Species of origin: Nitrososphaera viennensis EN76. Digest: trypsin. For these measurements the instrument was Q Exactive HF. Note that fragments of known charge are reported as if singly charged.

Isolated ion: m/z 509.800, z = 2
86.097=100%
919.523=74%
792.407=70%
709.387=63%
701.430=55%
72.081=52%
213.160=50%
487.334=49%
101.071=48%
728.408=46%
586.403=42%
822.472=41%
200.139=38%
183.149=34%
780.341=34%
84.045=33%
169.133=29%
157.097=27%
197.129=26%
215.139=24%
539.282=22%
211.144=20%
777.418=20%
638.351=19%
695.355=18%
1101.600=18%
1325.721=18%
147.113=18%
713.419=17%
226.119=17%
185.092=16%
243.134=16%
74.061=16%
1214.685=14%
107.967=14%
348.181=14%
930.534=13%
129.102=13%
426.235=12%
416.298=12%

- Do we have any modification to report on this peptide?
  No, there is none to report.

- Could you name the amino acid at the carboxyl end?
  Lysine [K].

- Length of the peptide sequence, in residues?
  10 residues long.

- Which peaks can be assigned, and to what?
  147.113: y1 | 539.282: y5 | 638.351: y6 | 709.387: y7 | 822.472: y8 | 919.523: y9 | 197.129: b2 | 129.102: y1-H2O | 169.133: a2 | 72.081: imm. V | 74.061: imm. T | 86.097: imm. L/I

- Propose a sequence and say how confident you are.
  VPLAVYGATK, 99%